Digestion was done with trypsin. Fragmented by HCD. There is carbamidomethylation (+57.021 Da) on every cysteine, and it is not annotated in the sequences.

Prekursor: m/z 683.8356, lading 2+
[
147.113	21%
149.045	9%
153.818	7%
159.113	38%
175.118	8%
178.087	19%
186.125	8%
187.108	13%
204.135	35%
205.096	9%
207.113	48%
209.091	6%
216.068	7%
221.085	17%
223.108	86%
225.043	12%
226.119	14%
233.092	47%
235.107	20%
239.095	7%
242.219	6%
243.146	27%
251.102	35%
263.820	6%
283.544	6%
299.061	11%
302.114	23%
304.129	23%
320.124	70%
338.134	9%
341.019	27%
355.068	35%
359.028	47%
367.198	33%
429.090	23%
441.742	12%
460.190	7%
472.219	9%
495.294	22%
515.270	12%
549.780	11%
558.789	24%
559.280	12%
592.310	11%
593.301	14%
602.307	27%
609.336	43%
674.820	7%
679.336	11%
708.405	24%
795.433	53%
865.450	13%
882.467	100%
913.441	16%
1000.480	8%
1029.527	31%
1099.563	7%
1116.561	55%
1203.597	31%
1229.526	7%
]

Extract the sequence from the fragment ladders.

The neutral mass calculated from the precursor m/z 683.8356 and charge 2+ is 1365.657 Da.

y ladder, read from the C-terminal end, beginning with water plus a proton (19.018):
y1 147.113: +128.095 = K
y2 204.135: +57.022 = G
y3 367.198: +163.063 = Y
y4 495.294: +128.096 = K
y5 609.336: +114.042 = N
y6 708.405: +99.069 = V
y7 795.433: +87.028 = S
y8 882.467: +87.034 = S
y9 1029.527: +147.060 = F
y10 1116.561: +87.034 = S
y11 1203.597: +87.036 = S
From the last y ion up to MH+: 163.07 = Y

b series, read from the N-terminus, beginning at a proton (1.007):
b2 251.102: +250.095 = possibly S + Y (order not shown)
b3 338.134: +87.032 = S
b ion 1000.480: +662.346 = a gap (residues unknown)
Whole peptide (MH+, less water) minus the last b ion: 348.17 = a gap (residues unknown)

Assigned peptide YSSFSSVNKYGK, theoretical mass 1365.656 Da.

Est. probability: 99%
What each peak is: 147.113 = y_1, 204.135 = y_2, 367.198 = y_3, 495.294 = y_4, 609.336 = y_5, 708.405 = y_6, 795.433 = y_7, 882.467 = y_8, 441.742 = y_8²⁺, 1029.527 = y_9, 515.270 = y_9²⁺, 1116.561 = y_10, 558.789 = y_10²⁺, 1203.597 = y_11, 602.307 = y_11²⁺, 251.102 = b_2, 338.134 = b_3, 1000.480 = b_9, 186.125 = y_2-H2O, 187.108 = y_2-NH3, 592.310 = y_5-NH3, 865.450 = y_8-NH3, 1099.563 = y_10-NH3, 549.780 = y_10-H2O²⁺, 593.301 = y_11-H2O²⁺, 233.092 = b_2-H2O, 320.124 = b_3-H2O, 223.108 = a_2, 674.820 = prec-H2O²⁺, 207.113 = internal SF-CO, 235.107 = internal SF, 243.146 = internal NK